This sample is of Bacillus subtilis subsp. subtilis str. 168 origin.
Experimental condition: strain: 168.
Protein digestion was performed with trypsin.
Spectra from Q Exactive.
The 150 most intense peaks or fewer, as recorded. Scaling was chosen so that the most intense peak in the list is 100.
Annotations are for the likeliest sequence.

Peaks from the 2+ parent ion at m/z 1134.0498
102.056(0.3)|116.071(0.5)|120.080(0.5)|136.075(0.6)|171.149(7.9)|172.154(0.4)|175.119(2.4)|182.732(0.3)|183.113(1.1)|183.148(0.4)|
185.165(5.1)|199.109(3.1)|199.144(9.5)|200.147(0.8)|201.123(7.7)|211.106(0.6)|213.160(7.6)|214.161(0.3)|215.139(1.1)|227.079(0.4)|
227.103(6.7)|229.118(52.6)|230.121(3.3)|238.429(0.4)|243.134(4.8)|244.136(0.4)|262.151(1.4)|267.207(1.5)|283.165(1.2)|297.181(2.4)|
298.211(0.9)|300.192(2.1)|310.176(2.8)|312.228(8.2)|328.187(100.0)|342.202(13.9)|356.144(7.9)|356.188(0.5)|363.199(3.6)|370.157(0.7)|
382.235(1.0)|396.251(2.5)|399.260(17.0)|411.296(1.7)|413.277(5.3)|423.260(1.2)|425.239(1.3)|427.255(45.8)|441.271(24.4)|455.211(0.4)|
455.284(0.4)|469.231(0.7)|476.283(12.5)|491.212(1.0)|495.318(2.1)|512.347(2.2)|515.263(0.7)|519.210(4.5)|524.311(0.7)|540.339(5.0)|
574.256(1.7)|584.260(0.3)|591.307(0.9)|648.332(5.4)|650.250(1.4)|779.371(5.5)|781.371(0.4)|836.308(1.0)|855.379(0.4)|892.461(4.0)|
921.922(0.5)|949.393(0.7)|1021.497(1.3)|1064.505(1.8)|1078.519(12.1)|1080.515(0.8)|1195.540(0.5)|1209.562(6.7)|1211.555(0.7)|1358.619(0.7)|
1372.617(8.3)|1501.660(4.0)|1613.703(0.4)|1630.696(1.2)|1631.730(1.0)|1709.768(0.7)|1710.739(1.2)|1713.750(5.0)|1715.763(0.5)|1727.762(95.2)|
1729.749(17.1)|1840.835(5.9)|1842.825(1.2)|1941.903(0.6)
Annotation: no assignments
Best hit: no confident match